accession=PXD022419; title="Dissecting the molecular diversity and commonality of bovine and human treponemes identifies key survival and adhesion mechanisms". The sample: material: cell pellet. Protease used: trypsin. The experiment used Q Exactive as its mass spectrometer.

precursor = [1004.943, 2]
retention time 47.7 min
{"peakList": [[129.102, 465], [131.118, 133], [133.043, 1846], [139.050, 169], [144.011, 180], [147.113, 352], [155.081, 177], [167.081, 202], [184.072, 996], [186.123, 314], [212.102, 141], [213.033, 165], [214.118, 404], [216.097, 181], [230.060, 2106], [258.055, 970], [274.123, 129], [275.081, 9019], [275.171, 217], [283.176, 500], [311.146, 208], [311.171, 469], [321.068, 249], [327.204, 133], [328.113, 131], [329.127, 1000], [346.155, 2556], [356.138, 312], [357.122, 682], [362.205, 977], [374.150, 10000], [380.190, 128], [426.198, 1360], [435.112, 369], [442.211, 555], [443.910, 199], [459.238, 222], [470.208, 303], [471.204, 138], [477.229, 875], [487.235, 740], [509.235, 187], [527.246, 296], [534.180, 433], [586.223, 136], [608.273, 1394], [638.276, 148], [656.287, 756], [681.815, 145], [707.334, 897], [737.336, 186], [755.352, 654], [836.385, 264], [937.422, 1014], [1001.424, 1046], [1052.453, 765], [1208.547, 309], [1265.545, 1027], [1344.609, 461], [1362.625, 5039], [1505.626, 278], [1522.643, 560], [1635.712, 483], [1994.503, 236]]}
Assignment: C[Carbamidomethyl]NVIC[Carbamidomethyl]PGGVDTEVMDSQK
Estimated probability: 99%
Other possibilities: nothing close
Molecular formula: C80H133N23O31S3 | Explained intensity: 80% | Bond coverage: 15 of 17 | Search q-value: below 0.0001 | Observed mass: 2007.871 Da | Stretches of unproven order: C1-N2, G8-V9
Ions assigned:
129.102,y_1-H2O
133.043,a_1
147.113,y_1
155.081,int(PG)
186.123,int(NV-CO)
212.102,int(PGG)
214.118,int(NV)
216.097,int(SQ)
258.055,b_2-NH3
274.123,int(IC[Carbamidomethyl])
275.081,b_2
275.171,y_2
311.171,int(PGGV)
327.204,int(NVI)
346.155,a_3
356.138,b_3-H2O
357.122,b_3-NH3
362.205,y_3
374.150,b_3
426.198,int(PGGVD)
459.238,a_4
470.208,b_4-NH3
477.229,y_4
487.235,b_4
527.246,int(PGGVDT)
608.273,y_5
681.815,y_13(2+)
707.334,y_6
836.385,y_7
937.422,y_8
1052.453,y_9
1208.547,y_11
1265.545,y_12
1344.609,y_13-H2O
1362.625,y_13
1505.626,y_14-NH3
1522.643,y_14
1635.712,y_15